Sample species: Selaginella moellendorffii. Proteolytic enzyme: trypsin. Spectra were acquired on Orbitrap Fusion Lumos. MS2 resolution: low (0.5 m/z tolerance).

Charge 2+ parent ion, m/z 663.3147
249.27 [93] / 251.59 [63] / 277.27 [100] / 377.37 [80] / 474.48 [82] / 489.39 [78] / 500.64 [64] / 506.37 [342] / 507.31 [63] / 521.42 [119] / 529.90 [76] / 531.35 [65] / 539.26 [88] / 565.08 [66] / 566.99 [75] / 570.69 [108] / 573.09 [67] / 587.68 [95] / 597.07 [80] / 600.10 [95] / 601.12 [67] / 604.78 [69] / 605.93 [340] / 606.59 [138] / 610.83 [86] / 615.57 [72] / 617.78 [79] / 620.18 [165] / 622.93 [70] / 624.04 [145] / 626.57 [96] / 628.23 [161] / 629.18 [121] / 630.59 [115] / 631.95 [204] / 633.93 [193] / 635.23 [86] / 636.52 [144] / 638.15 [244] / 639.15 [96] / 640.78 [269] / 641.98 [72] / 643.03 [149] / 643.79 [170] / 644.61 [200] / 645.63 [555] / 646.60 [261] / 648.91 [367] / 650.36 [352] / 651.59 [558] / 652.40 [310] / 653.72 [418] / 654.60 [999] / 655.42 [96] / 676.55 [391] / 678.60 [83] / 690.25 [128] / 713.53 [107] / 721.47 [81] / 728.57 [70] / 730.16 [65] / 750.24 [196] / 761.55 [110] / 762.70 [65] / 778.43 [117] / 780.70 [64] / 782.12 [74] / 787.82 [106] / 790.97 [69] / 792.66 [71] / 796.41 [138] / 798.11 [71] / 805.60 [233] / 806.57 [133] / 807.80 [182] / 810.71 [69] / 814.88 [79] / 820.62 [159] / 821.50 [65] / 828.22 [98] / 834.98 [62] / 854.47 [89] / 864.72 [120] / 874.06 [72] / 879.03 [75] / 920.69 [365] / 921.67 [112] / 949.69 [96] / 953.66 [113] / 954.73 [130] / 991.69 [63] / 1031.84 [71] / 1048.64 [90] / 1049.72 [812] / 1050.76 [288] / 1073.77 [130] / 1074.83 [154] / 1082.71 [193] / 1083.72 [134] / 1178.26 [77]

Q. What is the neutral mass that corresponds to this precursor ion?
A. A neutral mass of 1324.615 Da follows from (m/z − 1.00728) × 2.

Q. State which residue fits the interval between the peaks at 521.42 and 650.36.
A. gap=128.94; residue=glutamate (E); residue mass=129.04

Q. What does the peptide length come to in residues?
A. The peptide has 11 residues.

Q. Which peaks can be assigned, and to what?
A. 377.37 -> y3 | 506.37 -> y4 | 676.55 -> y6 | 805.60 -> y7 | 920.69 -> y8 | 1049.72 -> y9 | 277.27 -> b2 | 521.42 -> b4 | 650.36 -> b5 | 820.62 -> b7 | 949.69 -> b8 | 489.39 -> y4-NH3 | 249.27 -> a2 | 654.60 -> prec-H2O^2 | 507.31 -> y4 isotope | 806.57 -> y7 isotope | 821.50 -> b7 isotope | 921.67 -> y8 isotope

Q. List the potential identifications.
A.
- YLEDEGIETTR 99%

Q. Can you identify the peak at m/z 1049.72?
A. m/z 1049.72 corresponds to y9, i.e. the last 9 residues (EDEGIETTR), charge 1+.

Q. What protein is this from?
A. Uncharacterized protein (SELMODRAFT_438184, D8QUU9), residues 113 to 123.

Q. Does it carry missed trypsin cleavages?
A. No, none.

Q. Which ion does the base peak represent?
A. The peak at m/z 654.60 belongs to prec-H2O^2, i.e. the whole peptide after loss of water.